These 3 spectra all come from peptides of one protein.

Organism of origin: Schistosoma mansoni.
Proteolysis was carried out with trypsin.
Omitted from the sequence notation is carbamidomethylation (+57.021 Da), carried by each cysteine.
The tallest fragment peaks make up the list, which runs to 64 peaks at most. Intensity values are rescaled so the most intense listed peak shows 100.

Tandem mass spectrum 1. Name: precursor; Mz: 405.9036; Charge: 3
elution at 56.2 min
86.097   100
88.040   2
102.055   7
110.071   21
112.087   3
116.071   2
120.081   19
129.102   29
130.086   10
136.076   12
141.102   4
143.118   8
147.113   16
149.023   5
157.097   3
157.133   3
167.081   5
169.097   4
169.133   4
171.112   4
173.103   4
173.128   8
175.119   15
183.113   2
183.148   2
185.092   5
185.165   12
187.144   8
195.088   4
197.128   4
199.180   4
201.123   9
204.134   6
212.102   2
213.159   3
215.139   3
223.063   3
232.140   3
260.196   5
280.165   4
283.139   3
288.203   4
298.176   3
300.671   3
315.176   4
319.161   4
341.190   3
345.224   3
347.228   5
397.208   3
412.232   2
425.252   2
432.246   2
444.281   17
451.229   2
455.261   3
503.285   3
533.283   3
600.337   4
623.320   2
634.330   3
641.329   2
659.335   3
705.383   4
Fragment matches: 147.113 y1 +K | 260.196 y2 +L | 347.228 y3 +S | 444.281 y4 +P | 659.335 b6 | 129.102 y1-18 | 130.086 y1-17 | 425.252 b4-18 | 641.329 b6-18 | 280.165 internal SLP-18 | 298.176 internal SLP | 86.097 immonium L/I | 102.055 immonium E
Proposed peptide: KNLSESLPSLK
Confidence in the match: 99%

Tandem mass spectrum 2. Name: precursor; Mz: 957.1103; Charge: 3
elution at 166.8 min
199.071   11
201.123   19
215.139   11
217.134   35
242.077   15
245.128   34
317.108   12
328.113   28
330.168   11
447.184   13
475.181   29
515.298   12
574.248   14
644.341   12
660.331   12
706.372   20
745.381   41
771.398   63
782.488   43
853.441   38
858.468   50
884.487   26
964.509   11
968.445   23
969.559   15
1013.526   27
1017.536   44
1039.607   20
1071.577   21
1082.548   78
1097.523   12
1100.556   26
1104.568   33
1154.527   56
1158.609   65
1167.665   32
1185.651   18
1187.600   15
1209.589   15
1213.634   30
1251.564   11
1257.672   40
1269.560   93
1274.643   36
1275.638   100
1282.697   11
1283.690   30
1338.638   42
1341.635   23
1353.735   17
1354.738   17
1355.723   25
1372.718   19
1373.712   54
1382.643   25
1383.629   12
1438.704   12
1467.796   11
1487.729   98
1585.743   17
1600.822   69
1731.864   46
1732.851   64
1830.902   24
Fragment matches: 515.298 y4 | 644.341 y5 +E | 745.381 y6 +T | 858.468 y7 +L | 1071.577 y9 +NV | 1158.609 y10 +S | 1257.672 y11 +V | 1372.718 y12 +D | 1487.729 y13 +D | 1600.822 y14 +I | 1731.864 y15 +M | 1830.902 y16 +V | 1097.523 y19^2 +SEF | 317.108 b4 | 242.077 b3-18 | 475.181 internal MIDD
Proposed peptide: DSGGQSGSSEFVMIDDVSNVLTERPDK
Confidence in the match: 99%

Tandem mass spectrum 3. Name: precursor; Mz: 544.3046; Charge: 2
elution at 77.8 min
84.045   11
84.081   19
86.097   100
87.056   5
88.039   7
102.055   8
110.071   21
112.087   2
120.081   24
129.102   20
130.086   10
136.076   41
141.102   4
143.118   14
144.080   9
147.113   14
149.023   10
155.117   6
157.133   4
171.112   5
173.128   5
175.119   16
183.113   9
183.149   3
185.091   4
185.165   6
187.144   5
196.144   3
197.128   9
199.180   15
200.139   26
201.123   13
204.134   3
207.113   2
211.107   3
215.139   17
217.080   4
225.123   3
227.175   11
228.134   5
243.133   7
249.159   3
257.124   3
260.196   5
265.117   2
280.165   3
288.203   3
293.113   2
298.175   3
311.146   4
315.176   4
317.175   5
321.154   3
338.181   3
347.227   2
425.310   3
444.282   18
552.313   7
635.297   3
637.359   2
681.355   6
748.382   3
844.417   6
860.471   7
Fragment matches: 147.113 y1 +K | 260.196 y2 +L | 347.227 y3 +S | 444.282 y4 +P | 860.471 y8 | 228.134 b2 +NL | 129.102 y1-18 | 130.086 y1-17 | 211.107 b2-17 | 87.056 a1 | 200.139 a2 | 280.165 internal SLP-18 | 298.175 internal SLP | 84.045 immonium E-18 | 84.081 immonium K-17 | 86.097 immonium L/I | 102.055 immonium E
Proposed peptide: NLSESLPSLK
Confidence in the match: 99%

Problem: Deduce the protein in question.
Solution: Ndr family, putative (A0A3Q0KBB7).

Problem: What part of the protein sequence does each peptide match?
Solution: KNLSESLPSLK (222-232), NLSESLPSLK (223-232), DSGGQSGSSEFVMIDDVSNVLTERPDK (262-288).

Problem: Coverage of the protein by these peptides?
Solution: Together they cover 38 out of 347 residues (11%).